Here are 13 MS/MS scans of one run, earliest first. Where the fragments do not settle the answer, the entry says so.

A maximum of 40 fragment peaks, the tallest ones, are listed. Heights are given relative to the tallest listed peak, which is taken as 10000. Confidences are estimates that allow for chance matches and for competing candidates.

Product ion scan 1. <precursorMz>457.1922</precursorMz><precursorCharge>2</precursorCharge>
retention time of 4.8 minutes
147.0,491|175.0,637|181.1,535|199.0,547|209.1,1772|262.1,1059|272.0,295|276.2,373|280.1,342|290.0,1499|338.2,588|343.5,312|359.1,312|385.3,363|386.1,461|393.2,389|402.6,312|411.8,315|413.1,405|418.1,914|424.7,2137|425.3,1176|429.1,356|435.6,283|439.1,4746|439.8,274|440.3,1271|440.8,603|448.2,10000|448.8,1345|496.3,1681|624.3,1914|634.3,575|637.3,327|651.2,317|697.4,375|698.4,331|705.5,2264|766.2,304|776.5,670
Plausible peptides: unassigned

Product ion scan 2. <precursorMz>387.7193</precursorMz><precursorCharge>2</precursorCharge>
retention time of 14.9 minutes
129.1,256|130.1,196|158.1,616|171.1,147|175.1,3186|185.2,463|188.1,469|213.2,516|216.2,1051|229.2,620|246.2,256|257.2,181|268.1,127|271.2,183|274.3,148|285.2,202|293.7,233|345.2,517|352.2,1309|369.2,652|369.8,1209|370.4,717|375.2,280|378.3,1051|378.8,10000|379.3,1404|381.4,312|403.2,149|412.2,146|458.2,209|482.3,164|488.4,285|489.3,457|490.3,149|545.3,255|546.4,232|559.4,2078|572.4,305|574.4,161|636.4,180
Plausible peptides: unassigned

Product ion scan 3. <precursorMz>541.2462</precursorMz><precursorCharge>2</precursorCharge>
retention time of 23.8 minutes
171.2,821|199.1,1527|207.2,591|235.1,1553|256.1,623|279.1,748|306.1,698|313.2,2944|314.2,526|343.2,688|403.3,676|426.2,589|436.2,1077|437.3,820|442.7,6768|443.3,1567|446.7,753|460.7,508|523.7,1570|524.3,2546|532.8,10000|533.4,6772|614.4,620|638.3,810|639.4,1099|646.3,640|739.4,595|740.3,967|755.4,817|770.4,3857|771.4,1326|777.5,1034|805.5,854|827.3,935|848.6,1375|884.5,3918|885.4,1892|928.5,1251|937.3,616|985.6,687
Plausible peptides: unidentified

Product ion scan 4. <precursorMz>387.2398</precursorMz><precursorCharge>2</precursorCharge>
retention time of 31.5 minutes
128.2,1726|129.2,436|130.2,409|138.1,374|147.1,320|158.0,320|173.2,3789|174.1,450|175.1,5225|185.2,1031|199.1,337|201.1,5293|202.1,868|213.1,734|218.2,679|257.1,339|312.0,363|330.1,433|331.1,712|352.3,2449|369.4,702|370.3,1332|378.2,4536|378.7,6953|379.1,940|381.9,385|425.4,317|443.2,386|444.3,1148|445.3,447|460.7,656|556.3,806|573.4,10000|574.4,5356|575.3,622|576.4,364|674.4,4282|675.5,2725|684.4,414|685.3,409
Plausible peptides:
#1 VTELIAK (45%)
#2 VTEIIAK (45%)
I/L variants: identical fragment masses.
Ions assigned (first sequence): 147.1 (y1); 173.2 (a2); 201.1 (b2); 218.2 (y2); 330.1 (b3); 331.1 (y3); 378.7 (precursor-18(2+)); 443.2 (b4); 444.3 (y4); 445.3 (y4 iso1); 556.3 (b5); 573.4 (y5); 674.4 (y6)

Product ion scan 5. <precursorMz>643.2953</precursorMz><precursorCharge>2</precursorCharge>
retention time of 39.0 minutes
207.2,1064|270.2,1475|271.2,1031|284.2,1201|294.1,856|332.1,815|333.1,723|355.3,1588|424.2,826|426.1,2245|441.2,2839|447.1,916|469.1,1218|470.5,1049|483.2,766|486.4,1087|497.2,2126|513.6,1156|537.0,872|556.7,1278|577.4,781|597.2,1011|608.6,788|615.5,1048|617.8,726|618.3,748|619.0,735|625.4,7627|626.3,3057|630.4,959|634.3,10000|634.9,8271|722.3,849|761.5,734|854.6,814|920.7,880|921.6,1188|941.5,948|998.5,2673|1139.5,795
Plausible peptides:
#1 SSLGSEQSSEFK (98%)
Ions assigned: 270.2 (b3-18); 294.1 (y2); 556.7 (y10(2+)); 597.2 (y5); 634.3 (precursor-18(2+)); 854.6 (y7); 941.5 (y8); 998.5 (y9); 1139.5 (b11)

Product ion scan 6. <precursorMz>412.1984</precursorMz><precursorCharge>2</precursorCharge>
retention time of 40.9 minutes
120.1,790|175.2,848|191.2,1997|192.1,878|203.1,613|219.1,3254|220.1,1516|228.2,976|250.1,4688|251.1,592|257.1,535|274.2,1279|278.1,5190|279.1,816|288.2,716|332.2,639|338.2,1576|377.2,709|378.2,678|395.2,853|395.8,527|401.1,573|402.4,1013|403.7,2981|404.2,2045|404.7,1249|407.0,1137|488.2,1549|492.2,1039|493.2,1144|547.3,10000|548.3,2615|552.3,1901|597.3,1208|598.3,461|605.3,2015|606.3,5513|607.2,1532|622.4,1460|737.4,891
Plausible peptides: no peptide assigned

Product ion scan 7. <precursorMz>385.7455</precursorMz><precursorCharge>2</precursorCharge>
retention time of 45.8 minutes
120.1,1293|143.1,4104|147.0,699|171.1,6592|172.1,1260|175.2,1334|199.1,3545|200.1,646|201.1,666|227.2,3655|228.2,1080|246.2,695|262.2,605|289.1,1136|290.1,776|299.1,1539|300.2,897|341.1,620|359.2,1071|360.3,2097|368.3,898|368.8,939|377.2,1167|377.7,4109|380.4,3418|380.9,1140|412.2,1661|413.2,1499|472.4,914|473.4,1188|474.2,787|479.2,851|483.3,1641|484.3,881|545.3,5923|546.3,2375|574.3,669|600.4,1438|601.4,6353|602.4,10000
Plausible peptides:
#1 AVGALLAR (60%)
#2 GIGLAIAR (10%)
#3 AVQLLAR (5%)
#4 none of these (25%)
The fragments do not clearly separate these candidates.
Ions assigned (first sequence): 143.1 (a2); 171.1 (b2); 175.2 (y1); 246.2 (y2); 299.1 (b4); 341.1 (y3-18); 359.2 (y3); 377.7 (precursor-17(2+)); 412.2 (b5); 472.4 (y4); 600.4 (y6)

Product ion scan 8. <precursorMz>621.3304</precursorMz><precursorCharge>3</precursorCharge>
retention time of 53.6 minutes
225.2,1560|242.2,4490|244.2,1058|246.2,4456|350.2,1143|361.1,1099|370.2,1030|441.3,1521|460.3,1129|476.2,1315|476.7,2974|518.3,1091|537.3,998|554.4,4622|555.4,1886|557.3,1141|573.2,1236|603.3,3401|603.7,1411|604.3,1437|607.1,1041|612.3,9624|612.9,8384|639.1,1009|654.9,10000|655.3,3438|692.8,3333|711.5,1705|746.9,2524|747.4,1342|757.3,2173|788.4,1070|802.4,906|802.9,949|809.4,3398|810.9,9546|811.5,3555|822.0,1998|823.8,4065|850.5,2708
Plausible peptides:
#1 LQQALPGRPLPDDASGAR (90%)
Ions assigned: 225.2 (b2-17); 242.2 (b2); 246.2 (y2); 370.2 (b3); 441.3 (b4); 537.3 (b5-17); 554.4 (b5); 555.4 (b5 iso1); 654.9 (y13(2+)); 711.5 (y14(2+)); 746.9 (y15(2+)); 788.4 (y8); 809.4 (b16(2+)); 810.9 (y16(2+))

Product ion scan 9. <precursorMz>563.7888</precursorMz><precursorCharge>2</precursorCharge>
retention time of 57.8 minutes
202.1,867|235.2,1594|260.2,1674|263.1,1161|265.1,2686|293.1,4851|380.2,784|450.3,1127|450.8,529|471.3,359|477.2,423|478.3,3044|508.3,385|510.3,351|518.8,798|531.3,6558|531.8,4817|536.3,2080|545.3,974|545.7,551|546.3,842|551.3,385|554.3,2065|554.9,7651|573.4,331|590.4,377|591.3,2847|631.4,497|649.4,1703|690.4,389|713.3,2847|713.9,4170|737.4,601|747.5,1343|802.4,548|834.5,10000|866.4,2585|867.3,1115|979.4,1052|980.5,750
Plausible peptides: no confident match

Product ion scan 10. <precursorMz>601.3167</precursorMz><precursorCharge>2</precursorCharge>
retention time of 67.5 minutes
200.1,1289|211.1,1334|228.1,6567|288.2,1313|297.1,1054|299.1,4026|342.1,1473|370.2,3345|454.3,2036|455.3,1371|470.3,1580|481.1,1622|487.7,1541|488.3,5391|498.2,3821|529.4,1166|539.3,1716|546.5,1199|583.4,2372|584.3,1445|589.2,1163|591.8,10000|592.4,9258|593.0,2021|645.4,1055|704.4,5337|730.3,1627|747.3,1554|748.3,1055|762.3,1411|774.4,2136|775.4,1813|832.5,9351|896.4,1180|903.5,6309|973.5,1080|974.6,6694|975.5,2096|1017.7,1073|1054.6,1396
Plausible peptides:
#1 NLAAGAPVFADR (90%)
Ions assigned: 200.1 (a2); 211.1 (b2-17); 228.1 (b2); 299.1 (b3); 370.2 (b4); 487.7 (y10(2+)); 498.2 (b6); 589.2 (y5-18); 592.4 (precursor-18(2+)); 704.4 (y6); 775.4 (y7); 832.5 (y8); 903.5 (y9); 974.6 (y10); 975.5 (y10 iso1)

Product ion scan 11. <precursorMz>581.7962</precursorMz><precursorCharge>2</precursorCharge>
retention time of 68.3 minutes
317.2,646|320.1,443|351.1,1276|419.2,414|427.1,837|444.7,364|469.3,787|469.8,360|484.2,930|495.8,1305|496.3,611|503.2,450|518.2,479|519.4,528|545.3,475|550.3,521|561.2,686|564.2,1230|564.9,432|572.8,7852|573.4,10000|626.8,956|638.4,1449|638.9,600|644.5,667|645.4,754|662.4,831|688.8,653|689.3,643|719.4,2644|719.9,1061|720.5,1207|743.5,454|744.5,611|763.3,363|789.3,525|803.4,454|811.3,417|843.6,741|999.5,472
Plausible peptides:
#1 QPSMGPTFGIK (95%)
Ions assigned: 317.2 (y3); 427.1 (b4-17); 469.3 (y9(2+)); 484.2 (b5-17); 572.8 (precursor-18(2+)); 644.5 (y6-18); 645.4 (y6-17); 662.4 (y6); 719.4 (y7); 999.5 (b10-17)

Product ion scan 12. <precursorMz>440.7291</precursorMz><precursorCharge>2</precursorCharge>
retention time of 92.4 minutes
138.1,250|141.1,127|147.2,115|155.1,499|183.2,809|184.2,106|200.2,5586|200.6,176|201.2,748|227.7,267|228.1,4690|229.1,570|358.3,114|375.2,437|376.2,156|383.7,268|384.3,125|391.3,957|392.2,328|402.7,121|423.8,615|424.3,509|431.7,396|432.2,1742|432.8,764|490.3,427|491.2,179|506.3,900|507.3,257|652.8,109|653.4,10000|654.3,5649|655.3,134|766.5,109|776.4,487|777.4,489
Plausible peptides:
#1 GGIFMEVK (55%)
#2 none of these (45%)
Ions assigned: 147.2 (y1); 200.2 (a3); 228.1 (b3); 383.7 (y6(2+)); 431.7 (precursor-18(2+)); 506.3 (y4); 507.3 (y4 iso1); 653.4 (y5); 654.3 (y5 iso1)

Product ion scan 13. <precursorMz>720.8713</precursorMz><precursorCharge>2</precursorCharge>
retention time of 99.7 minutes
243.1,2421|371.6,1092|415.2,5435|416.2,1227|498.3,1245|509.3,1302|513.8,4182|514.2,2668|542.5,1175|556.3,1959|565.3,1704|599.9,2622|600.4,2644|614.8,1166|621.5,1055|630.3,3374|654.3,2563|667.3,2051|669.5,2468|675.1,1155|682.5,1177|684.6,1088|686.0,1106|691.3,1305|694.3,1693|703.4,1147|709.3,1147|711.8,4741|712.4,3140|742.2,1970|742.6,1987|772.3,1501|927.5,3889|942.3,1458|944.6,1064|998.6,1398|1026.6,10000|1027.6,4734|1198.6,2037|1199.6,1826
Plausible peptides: unidentified

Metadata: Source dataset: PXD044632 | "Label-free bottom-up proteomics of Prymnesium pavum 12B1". The sample originates from Prymnesium parvum. Lyophilized cells lysed in urea/SDS buffer, sonicated, reduced (DTT), alkylated (IAA), trypsin digested; nanoLC C18 (150 mm) 183-min gradient, Orbitrap Fusion positive mode, data-dependent HCD with ion-trap MS2. Conditions of this sample: strain: 12B1; material: lyophilized cell pellet; extract: tryptic peptides (urea/SDS lysate). The peptides result from digestion with trypsin. Run on Orbitrap Fusion, fragmented with CID. Fragment m/z values are accurate only to about 0.5.